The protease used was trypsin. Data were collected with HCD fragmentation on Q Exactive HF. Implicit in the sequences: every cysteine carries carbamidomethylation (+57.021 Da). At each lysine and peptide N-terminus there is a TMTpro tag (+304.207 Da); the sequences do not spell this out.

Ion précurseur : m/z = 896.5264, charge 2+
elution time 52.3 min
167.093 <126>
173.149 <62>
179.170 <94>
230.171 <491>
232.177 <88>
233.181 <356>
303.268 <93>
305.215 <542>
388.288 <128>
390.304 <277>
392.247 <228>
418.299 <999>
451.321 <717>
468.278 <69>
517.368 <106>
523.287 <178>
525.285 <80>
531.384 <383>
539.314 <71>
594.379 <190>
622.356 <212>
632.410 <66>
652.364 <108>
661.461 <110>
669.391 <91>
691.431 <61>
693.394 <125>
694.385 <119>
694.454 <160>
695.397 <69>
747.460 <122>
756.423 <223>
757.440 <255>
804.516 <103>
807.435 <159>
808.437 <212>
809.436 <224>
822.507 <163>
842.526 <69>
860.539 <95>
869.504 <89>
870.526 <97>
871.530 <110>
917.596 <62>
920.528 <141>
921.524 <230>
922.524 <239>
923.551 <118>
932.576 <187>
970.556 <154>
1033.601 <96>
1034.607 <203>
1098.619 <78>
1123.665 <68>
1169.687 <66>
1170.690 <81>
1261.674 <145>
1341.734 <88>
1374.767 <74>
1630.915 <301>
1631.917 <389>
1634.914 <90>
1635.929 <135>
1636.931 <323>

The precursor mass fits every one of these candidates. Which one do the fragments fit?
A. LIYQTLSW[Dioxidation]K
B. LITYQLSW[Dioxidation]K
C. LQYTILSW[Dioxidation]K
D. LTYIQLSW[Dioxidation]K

A = LIYQTLSW[Dioxidation]K. Count of matched b and y ions: 15 for A, 11 for B, 9 for C and 9 for D.

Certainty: 0.90
Ions assigned: y1 at 451.321; y2 at 669.391; y3 at 756.423; y4 at 869.504; y5 at 970.556; y6 at 1098.619; y7 at 1261.674; y8 at 1374.767; b1 at 418.299; b2 at 531.384; b3 at 694.454; b4 at 822.507; b5 at 923.551; b7 at 1123.665; b8 at 1341.734; y2-NH3 at 652.364; a1 at 390.304; tag ion at 305.215